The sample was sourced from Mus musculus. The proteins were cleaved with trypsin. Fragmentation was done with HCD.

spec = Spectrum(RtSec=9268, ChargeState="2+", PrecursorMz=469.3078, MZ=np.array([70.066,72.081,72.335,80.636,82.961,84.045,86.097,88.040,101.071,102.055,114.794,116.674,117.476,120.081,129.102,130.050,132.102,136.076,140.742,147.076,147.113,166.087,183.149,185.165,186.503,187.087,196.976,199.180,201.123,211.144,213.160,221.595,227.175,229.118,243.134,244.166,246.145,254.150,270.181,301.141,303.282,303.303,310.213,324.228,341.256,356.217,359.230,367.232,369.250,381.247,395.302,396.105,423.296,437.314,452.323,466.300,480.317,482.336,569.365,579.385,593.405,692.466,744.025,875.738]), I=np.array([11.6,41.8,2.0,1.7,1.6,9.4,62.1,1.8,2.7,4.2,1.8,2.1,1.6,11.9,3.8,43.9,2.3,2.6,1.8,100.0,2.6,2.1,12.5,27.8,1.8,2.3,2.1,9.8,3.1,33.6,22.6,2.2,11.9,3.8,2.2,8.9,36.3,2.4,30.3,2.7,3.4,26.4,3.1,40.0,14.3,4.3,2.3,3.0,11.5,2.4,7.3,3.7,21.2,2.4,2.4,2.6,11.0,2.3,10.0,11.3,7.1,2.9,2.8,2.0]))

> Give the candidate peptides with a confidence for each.
1. VLGVPIIVQ [secure]

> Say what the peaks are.
70.066 (immonium P), 72.081 (immonium V), 84.045 (immonium Q-NH3), 86.097 (immonium L/I), 101.071 (immonium Q), 130.050 (y1-NH3), 147.076 (y1), 183.149 (internal PI-CO), 185.165 (a2), 199.180 (internal II-CO), 211.144 (internal PI), 213.160 (b2), 227.175 (internal II), 229.118 (y2-NH3), 246.145 (y2), 254.150 (internal GVP), 270.181 (b3), 310.213 (internal VPI), 324.228 (internal PII), 341.256 (a4), 359.230 (y3), 367.232 (internal LGVP), 369.250 (b4), 423.296 (internal VPII), 466.300 (b5), 569.365 (y5), 579.385 (b6), 692.466 (b7)

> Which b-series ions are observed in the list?
b2, b3, b4, b5, b6 and b7.